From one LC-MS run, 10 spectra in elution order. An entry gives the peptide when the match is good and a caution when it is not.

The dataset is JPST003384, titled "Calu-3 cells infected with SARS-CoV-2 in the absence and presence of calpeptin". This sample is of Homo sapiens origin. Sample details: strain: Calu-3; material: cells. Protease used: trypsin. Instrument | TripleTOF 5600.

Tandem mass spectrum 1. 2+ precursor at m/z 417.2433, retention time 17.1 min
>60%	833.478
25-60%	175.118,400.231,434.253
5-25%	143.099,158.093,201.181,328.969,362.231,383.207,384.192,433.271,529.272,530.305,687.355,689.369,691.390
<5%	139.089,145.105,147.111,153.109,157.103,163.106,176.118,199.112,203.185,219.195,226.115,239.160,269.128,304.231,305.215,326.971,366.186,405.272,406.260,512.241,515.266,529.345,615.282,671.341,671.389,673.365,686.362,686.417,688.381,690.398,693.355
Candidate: not identified

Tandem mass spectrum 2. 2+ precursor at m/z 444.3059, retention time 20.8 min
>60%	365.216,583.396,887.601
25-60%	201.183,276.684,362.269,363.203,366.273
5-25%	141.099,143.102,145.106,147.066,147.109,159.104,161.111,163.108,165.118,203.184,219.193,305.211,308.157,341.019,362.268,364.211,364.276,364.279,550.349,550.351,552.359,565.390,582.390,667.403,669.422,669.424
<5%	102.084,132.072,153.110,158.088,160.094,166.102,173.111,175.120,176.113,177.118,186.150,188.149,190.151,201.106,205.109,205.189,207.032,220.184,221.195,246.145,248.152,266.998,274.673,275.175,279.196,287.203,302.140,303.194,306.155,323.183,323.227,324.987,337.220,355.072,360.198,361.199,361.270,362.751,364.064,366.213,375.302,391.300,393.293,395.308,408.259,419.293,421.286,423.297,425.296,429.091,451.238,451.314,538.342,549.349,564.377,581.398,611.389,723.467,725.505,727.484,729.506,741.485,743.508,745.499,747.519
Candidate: no reliable match

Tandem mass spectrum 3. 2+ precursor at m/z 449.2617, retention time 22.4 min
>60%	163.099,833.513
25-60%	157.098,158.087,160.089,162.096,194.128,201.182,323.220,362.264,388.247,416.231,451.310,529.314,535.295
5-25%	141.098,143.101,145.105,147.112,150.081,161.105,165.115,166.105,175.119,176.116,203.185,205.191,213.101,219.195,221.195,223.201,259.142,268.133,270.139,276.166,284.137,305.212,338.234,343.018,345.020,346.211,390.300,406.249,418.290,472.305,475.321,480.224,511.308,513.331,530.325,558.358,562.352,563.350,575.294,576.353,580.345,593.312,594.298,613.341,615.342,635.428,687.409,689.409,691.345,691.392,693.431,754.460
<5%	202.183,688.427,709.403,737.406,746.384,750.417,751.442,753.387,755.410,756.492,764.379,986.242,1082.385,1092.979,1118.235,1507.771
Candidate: unassigned

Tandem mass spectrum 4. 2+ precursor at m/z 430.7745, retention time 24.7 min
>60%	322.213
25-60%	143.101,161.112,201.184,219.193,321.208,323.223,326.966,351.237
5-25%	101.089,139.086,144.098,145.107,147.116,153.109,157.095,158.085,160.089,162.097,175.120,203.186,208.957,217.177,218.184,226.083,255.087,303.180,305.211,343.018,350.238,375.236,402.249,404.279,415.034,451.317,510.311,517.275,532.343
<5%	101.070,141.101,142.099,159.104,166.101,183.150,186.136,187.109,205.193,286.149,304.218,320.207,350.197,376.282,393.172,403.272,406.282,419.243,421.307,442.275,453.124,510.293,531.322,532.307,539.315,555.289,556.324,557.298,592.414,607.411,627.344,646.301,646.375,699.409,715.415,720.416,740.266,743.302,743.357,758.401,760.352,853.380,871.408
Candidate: no confident match

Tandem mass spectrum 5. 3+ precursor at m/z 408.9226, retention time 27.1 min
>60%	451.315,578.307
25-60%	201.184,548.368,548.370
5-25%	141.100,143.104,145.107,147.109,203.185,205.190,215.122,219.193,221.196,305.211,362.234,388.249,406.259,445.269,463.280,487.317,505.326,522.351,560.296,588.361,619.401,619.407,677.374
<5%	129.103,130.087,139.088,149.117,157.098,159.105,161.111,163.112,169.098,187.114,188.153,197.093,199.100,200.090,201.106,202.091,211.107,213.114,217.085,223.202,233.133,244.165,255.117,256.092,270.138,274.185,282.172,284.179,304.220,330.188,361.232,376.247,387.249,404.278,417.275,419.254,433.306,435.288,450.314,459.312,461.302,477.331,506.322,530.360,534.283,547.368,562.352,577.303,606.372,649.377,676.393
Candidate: no peptide assigned

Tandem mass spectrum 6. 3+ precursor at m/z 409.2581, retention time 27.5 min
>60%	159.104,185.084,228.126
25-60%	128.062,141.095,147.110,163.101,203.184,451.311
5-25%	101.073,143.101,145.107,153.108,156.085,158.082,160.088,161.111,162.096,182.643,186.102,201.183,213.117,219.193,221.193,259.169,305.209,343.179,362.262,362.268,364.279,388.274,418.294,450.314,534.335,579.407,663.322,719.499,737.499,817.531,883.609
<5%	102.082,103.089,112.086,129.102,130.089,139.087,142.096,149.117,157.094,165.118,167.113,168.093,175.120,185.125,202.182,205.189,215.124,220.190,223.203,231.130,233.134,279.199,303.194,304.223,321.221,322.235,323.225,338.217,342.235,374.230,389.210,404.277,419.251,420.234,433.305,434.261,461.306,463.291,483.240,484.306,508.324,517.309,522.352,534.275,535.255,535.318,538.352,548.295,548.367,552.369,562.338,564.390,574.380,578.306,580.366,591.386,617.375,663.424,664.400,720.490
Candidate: no reliable match

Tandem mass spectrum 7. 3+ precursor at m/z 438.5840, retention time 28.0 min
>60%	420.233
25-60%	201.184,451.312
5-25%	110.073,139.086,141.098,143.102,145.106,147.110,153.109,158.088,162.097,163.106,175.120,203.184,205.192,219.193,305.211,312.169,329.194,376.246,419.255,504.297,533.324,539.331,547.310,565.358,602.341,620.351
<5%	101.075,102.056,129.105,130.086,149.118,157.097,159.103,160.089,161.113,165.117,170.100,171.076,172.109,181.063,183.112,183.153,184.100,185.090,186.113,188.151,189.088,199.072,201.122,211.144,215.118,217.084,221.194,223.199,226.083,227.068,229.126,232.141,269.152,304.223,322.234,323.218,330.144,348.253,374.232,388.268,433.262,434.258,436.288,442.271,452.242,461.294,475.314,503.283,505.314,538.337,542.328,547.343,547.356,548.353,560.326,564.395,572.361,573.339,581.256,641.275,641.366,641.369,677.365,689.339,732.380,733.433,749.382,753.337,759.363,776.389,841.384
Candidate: no confident match

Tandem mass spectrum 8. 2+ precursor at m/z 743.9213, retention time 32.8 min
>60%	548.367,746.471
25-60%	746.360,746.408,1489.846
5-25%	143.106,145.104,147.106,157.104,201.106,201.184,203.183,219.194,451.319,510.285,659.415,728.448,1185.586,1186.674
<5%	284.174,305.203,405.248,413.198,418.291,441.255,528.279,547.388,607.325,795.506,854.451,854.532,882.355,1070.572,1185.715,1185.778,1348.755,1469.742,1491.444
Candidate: unknown

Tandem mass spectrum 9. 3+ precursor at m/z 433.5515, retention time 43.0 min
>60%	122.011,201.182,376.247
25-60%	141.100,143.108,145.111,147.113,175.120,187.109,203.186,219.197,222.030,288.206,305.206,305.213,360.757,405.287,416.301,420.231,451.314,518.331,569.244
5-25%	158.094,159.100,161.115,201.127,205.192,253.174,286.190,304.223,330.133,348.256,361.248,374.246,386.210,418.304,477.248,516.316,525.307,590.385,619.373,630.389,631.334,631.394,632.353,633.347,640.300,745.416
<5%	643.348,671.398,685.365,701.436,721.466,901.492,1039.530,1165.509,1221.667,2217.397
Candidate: unknown

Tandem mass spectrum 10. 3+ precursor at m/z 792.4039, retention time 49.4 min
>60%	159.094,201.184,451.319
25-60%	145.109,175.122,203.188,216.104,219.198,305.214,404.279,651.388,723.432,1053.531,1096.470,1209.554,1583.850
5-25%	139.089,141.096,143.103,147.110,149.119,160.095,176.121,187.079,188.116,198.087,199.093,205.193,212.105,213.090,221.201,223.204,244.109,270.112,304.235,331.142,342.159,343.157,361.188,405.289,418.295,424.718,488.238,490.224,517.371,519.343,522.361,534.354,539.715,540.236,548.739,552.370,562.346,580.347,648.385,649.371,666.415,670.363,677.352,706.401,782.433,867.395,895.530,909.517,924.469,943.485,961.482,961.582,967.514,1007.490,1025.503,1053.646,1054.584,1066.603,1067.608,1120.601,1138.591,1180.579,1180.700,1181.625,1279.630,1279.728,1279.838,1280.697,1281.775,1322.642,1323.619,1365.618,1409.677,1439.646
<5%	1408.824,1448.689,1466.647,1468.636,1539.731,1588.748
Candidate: none found